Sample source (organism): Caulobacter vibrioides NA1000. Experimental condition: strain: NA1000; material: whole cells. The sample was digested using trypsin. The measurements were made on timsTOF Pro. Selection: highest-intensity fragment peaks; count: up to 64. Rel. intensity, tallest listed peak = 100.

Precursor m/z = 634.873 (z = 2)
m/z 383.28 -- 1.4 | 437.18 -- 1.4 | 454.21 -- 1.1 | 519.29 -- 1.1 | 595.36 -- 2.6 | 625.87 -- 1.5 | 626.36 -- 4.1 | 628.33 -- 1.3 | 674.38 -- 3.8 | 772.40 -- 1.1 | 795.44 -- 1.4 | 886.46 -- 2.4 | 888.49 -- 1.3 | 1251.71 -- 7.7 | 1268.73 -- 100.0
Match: RLLPDAEIVSR (90%)
Mods: none
Elemental formula: C55H97N17O17
Calculated mass: 1267.7248 Da
Share of listed intensity explained: 89%
Bond coverage: 3 of 10
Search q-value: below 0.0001
Species: Caulobacter vibrioides
Observed mass: 1267.731 Da
Stretches of unproven order: R1-L3, P4-D5, A6-E7, I8-R11
Fragment ions: y_6 = 674.38; y_8 +PD = 886.46; b_3 +RLL = 383.28; b_5 +PD = 595.36; b_7 +AE = 795.44; precursor-H2O 2+ = 625.87; precursor-NH3 2+ = 626.36; precursor = 1268.73